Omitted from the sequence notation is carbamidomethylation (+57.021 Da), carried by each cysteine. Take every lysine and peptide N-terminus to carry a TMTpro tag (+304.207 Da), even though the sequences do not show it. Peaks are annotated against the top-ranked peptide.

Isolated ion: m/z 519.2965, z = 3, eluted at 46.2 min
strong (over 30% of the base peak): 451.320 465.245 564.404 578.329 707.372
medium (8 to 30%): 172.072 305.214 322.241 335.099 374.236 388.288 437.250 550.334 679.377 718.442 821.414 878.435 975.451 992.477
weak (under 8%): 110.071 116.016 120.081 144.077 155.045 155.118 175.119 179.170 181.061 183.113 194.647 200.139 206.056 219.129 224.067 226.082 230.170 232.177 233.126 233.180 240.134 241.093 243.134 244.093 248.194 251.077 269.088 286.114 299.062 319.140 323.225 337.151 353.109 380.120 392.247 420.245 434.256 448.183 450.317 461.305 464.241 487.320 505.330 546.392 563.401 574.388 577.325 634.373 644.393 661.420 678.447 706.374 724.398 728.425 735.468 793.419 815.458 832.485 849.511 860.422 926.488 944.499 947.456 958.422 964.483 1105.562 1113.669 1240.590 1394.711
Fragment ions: NG-CO internal (144.077), NG internal (172.072), EN-H2O internal (226.082), LE internal (243.134), EN internal (244.093), NGN internal (286.114), intact tag (305.214), a1 (437.250), y1 (451.320), b1 (465.245), y2-H2O (546.392), a2 (550.334), y2 (564.404), b2 (578.329), y3-NH3 (661.420), y3 (678.447), a3 (679.377), b3 (707.372), y4-NH3 (718.442), y4 (735.468), a4 (793.419), b4 (821.414), y5-NH3 (832.485), y5 (849.511), b5-H2O (860.422), b5 (878.435), a6 (964.483), b6-NH3 (975.451), b6 (992.477), b7 (1105.562)
Interpretation: CLENGNLK
Conf.: 0.99
Formula: C54[13C]14H116N14[15N]4O20S
Mass error: -0.5 ppm
Matched intensity: 73%
Bonds covered: 7 of 7
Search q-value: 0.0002
Observed mass: 1554.868 Da
Residues whose order the peaks leave open: none

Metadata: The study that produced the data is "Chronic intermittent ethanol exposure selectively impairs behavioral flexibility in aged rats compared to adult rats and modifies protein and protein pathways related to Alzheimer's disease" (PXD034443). Taxon: Rattus norvegicus. Conditions of this sample: material: hippocampus; time: aged (70 weeks old at start); tmt mix: ethanol gavage and water gavage rats; fraction: 4. Protease for the digest: trypsin. Spectra from Q Exactive HF.